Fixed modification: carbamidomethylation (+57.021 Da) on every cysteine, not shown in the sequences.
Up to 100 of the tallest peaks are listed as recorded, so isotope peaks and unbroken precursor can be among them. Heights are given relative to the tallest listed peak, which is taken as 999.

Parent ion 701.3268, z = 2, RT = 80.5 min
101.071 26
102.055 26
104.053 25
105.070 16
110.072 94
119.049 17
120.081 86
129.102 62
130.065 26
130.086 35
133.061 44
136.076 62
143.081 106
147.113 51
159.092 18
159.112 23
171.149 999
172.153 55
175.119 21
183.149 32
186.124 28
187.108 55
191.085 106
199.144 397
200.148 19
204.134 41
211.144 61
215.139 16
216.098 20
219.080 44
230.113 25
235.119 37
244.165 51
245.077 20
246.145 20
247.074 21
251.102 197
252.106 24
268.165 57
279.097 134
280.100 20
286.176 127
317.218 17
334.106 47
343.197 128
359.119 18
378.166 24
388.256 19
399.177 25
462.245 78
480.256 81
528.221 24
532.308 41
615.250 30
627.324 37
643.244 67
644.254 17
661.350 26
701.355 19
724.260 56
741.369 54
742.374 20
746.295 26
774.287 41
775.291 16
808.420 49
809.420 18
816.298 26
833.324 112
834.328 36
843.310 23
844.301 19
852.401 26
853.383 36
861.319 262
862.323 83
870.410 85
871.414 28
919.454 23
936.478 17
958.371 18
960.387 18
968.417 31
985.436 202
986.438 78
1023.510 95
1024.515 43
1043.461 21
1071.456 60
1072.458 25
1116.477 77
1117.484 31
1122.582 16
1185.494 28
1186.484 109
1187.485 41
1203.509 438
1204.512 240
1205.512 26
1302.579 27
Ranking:
- VVSMDENFHPLN | 99%
Precursor mass error: -0.3 ppm; Explained intensity: 65%; Bond coverage: 11 of 11; Measured neutral mass: 1400.639 Da; Order taken from the database: none
Fragment assignments: 102.055: imm. E; 104.053: imm. M; 110.072: imm. H; 120.081: imm. F; 133.061: y1; 159.112: int VS-CO; 171.149: a2; 172.153: a2 isotope; 183.149: int PL-CO; 187.108: int VS; 191.085: int SM-CO; 199.144: b2; 200.148: b2 isotope; 211.144: int PL; 219.080: int SM; 235.119: int HP; 245.077: int DE; 246.145: y2; 247.074: int MD; 268.165: b3-H2O; 286.176: b3; 334.106: int SMD; 343.197: y3; 359.119: int DEN; 399.177: int NFH; 462.245: y4-H2O; 480.256: y4; 528.221: int ENFH; 627.324: y5; 741.369: y6; 742.374: y6 isotope; 852.401: y7-H2O; 853.383: y7-NH3; 870.410: y7; 871.414: y7 isotope; 968.417: y8-NH3; 985.436: y8; 986.438: y8 isotope; 1116.477: y9; 1117.484: y9 isotope; 1185.494: y10-H2O; 1186.484: y10-NH3; 1187.485: y10-NH3 isotope; 1203.509: y10; 1204.512: y10 isotope; 1205.512: y10 2nd isotope; 1302.579: y11

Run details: The material is from Homo sapiens. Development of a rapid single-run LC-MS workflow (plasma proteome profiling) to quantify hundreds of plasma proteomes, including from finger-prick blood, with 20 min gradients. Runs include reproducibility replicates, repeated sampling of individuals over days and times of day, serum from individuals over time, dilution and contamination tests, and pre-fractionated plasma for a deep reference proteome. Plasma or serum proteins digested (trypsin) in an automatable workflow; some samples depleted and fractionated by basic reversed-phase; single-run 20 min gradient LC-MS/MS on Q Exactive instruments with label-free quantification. The sample: extract: depleted plasma, basic reversed-phase peptide fraction; fraction: 7. Note that fragmentation was by HCD.